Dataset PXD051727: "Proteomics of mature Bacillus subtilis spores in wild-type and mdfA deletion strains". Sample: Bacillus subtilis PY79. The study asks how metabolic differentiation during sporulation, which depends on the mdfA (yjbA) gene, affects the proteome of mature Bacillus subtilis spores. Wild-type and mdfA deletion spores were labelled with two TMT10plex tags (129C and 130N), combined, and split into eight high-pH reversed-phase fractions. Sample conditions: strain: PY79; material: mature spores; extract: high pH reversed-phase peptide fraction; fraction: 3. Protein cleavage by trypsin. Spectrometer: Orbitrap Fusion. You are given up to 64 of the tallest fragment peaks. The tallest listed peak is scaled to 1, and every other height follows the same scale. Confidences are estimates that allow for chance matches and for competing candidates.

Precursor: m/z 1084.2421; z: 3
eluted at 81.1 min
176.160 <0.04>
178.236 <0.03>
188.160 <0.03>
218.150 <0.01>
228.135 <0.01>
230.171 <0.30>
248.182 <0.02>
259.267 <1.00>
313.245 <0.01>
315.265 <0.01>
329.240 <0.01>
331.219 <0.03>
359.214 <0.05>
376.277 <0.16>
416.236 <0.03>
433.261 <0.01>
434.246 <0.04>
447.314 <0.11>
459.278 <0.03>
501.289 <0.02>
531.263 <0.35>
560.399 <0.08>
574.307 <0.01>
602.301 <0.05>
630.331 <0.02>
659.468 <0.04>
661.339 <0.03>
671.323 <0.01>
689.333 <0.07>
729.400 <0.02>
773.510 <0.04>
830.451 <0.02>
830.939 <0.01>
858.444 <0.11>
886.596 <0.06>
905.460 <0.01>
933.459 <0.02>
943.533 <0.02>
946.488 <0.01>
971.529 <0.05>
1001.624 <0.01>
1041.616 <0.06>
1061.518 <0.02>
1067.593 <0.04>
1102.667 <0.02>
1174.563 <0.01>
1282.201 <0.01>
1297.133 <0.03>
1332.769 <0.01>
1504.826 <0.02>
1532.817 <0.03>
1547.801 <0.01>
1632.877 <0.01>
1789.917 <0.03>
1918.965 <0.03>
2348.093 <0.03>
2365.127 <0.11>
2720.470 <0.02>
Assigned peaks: y1 at 376.277; y2 at 447.314; y3 at 560.399; y4 at 659.468; y5 at 773.510; y6 at 886.596; y7 at 1001.624; y8 at 1102.667; y10 at 1332.769; y20 at 2720.470; b1 at 359.214; b2 at 416.236; b3 at 531.263; b4 at 602.301; b5 at 689.333; b7 at 933.459; b8 at 1061.518; b10 at 1532.817; b11 2+ at 830.939; b12 at 1789.917; b13 at 1918.965; b17 at 2365.127; b5-H2O at 671.323; b17-NH3 at 2348.093; b17-NH3 2+ at 1174.563; a1 at 331.219; a4 at 574.307; a5 at 661.339; a7 at 905.460; a10 at 1504.826; internal LN at 228.135; tag ion at 230.171
Likeliest peptide: (tmt)-EGN(deam)ASPFQNK(tmt)QEETETDLNVLAK(tmt)
P(correct): 0.99
PTMs: a TMT 6/10/11-plex tag on the N-terminus, deamidation on N3, a TMT 6/10/11-plex tag on K10 and a TMT 6/10/11-plex tag on K23 | Monoisotopic mass: 3249.6974 Da | Mass error: +2.2 ppm | Matched intensity: 51% | Bond coverage: 19 of 22 | Observed mass: 3249.704 Da | Residues whose order the peaks leave open: P6-F7, N9-K10, T14-E15